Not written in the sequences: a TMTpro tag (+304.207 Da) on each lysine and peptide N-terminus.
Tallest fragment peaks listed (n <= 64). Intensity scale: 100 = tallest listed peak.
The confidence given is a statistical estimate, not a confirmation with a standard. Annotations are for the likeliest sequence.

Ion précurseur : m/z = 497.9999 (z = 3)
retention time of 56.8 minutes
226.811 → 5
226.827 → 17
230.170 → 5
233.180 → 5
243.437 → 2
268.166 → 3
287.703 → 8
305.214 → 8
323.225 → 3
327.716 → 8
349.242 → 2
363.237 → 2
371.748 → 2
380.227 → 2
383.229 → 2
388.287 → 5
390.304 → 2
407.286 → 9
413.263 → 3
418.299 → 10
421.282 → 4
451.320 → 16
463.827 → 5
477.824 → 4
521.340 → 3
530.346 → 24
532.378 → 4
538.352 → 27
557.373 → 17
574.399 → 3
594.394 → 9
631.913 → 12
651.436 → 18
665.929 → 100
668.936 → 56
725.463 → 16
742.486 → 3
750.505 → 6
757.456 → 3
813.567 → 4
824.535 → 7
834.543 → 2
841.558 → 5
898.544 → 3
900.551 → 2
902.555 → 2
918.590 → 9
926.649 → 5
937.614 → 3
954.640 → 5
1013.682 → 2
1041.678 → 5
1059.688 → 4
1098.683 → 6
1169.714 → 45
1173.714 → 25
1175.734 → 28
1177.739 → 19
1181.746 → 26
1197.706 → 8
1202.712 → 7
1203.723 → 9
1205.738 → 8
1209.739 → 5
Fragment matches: 451.320 y1, 538.352 y2, 651.436 y3, 750.505 y4, 918.590 y6, 418.299 b1, 574.399 b2, 287.703 b2++, 742.486 b4, 371.748 b4++, 841.558 b5, 421.282 b5++, 954.640 b6, 477.824 b6++, 1041.678 b7, 521.340 b7++, 557.373 b2-NH3, 327.716 b3-NH3++, 725.463 b4-NH3, 363.237 b4-NH3++, 824.535 b5-NH3, 937.614 b6-NH3, 390.304 a1, 813.567 a5, 926.649 a6, 1013.682 a7, 268.166 int. PAV, 305.214 tag ion
Putative peptide: LRPAVLSK - very high, 99%
Modified residues: only the fixed ones
Elemental formula: C56[13C]14H124N14[15N]4O16
Calculated mass: 1490.9794 Da
Precursor error: -1.0 ppm
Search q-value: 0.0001
Order not fixed by the main ion series: P3-A4

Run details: The peptides come from proteins digested with trypsin. Acquisition instrument: Orbitrap Fusion Lumos.